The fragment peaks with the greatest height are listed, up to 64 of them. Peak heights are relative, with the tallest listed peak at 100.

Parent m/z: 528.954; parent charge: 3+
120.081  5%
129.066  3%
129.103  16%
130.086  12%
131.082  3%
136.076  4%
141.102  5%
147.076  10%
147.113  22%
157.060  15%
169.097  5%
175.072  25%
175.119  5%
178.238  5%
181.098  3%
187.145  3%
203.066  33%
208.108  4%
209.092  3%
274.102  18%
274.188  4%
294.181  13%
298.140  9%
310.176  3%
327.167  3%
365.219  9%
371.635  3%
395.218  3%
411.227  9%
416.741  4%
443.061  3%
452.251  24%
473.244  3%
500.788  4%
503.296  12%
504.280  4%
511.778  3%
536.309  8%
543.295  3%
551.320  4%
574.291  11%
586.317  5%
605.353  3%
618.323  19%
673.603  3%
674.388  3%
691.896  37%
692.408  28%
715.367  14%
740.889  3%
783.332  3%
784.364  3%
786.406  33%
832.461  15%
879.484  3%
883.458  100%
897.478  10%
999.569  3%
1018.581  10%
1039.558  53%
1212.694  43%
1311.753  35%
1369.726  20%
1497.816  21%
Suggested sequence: SDAVGRPITHVSAFK, almost certain, 99%
Molecular formula: C70H113N21O21; Theoretical neutral mass: 1583.8420 Da; Matched intensity: 42%; Backbone bonds with an ion: 12 of 14; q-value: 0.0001; Protein match: xanthine dehydrogenase (LOC113497732, A0A7E5VYN6); Residues: 597-611; Organism: Trichoplusia ni; Observed mass: 1583.840 Da
Labelled peaks:
120.081  5% "imm F"
129.066  3% "unassigned"
129.103  16% "y1-H2O"
130.086  12% "y1-NH3"
131.082  3% "unassigned"
136.076  4% "unassigned"
141.102  5% "unassigned"
147.076  10% "unassigned"
147.113  22% "y1"
157.060  15% "unassigned"
169.097  5% "unassigned"
175.072  25% "a2"
175.119  5% "unassigned"
178.238  5% "unassigned"
181.098  3% "unassigned"
187.145  3% "unassigned"
203.066  33% "b2"
208.108  4% "unassigned"
209.092  3% "unassigned"
274.102  18% "b3"
274.188  4% "unassigned"
294.181  13% "y2"
298.140  9% "unassigned"
310.176  3% "unassigned"
327.167  3% "unassigned"
365.219  9% "y3"
371.635  3% "unassigned"
395.218  3% "y7²⁺"
411.227  9% "unassigned"
416.741  4% "unassigned"
443.061  3% "unassigned"
452.251  24% "y4"
473.244  3% "unassigned"
500.788  4% "unassigned"
503.296  12% "unassigned"
504.280  4% "unassigned"
511.778  3% "unassigned"
536.309  8% "unassigned"
543.295  3% "unassigned"
551.320  4% "y5"
574.291  11% "unassigned"
586.317  5% "unassigned"
605.353  3% "unassigned"
618.323  19% "unassigned"
673.603  3% "unassigned"
674.388  3% "unassigned"
691.896  37% "y13²⁺"
692.408  28% "unassigned"
715.367  14% "unassigned"
740.889  3% "unassigned"
783.332  3% "unassigned"
784.364  3% "unassigned"
786.406  33% "unassigned"
832.461  15% "unassigned"
879.484  3% "unassigned"
883.458  100% "unassigned"
897.478  10% "b9"
999.569  3% "y9"
1018.581  10% "unassigned"
1039.558  53% "unassigned"
1212.694  43% "y11"
1311.753  35% "y12"
1369.726  20% "unassigned"
1497.816  21% "y14"

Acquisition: The study's record names Spodoptera frugiperda and Trichoplusia ni. Sample conditions: strain: High Five; material: cells; extract: tryptic peptides, high pH reversed-phase prefractionated; method: MaxQuant Andromeda peak list, HCD FTMS. Proteolysis: trypsin. Fragments with a clear isotope pattern were recalculated as singly charged ions.